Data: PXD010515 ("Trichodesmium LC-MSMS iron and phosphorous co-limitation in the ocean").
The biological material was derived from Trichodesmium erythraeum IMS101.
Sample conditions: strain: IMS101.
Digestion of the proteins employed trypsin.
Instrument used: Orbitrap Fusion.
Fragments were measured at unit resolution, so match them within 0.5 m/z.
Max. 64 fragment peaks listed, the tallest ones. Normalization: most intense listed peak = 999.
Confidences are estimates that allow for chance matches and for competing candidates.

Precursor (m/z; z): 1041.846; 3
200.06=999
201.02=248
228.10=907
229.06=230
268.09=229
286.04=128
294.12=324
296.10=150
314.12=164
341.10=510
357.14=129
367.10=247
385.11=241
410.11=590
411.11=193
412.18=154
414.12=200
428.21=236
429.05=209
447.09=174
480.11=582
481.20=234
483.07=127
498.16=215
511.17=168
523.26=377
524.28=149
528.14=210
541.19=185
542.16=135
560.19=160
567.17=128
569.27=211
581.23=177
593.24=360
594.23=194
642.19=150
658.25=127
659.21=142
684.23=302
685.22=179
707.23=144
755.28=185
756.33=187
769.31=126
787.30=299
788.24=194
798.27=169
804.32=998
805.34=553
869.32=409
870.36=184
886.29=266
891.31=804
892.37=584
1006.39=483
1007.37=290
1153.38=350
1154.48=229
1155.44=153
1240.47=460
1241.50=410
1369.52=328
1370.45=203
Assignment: NILSLMDVPSTVLADNAESFDSPNLGEFK (0.99)
Modified residues: none
Elemental formula: C137H215N33O48S
Calculated mass: 3122.5118 Da
Share of listed intensity explained: 66%
Bond coverage: 16 of 28
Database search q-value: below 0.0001
Taxon: Trichodesmium erythraeum
Neutral mass: 3122.516 Da
Order not fixed by the main ion series: N1-I2, M6-D7, P9-A17, G26-E27, F28-K29
Fragment ions:
mz,ion
200.06,a2+
804.32,y7+
228.10,b2+
891.31,y8+
410.11,b4-H2O+
892.37,y8+ M+1
480.11,y4+
805.34,y7+ M+1
341.10,b3+
1006.39,y9+
1240.47,y11+
1241.50,y11+ M+1
869.32,b8-NH3+ or b17-H2O++
523.26,b5-H2O+
593.24,y5+
1153.38,y10+
1369.52,y12+
294.12,y2+
787.30,b7+
1007.37,y9+ M+1
886.29,b8+
428.21,b4+
481.20,y4+ M+1
1370.45,y12+ M+1
788.24,b7+ M+1
541.19,b5+
524.28,b5-H2O+ M+1
707.23,y6+
769.31,b7-H2O+